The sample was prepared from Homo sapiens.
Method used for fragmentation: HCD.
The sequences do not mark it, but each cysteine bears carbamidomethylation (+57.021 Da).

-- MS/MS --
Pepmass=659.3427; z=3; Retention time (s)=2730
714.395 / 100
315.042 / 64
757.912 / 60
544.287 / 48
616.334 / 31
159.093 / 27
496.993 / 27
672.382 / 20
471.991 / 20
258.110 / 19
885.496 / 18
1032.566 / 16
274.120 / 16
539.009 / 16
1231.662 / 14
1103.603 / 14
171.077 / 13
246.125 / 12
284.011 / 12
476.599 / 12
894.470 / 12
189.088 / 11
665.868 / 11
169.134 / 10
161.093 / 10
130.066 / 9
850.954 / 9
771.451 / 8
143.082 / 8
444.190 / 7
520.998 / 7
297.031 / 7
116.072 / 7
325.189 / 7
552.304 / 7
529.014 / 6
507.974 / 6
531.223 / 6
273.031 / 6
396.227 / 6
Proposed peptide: STSWSPVGAAFNVKPQGSR (99%)
Elemental formula: C87H134N26O27
Precursor error: +7.6 ppm
Share of listed intensity explained: 71%
Bond coverage: 12 of 18
Protein's organism: Homo sapiens
Precursor neutral mass: 1975.006 Da
Order not shown by the fragments: S1-T2, G8-A9, P15-R19
What each peak is: y5 544.287, y6 672.382, y7 771.451, y8 885.496, y9 1032.566, y10 1103.603, y10^2 552.304, y12 1231.662, y12^2 616.334, y13^2 665.868, y14^2 714.395, y15^2 757.912, y16^2 850.954, y17^2 894.470, b2 189.088, b2-H2O 171.077, b3-H2O 258.110, b4-H2O 444.190, b5-H2O 531.223, a2 161.093, int(AA) 143.082, int(SW-CO) 246.125, int(SW) 274.120, int(PVGA) 325.189, int(PVGAA) 396.227, W immonium 159.093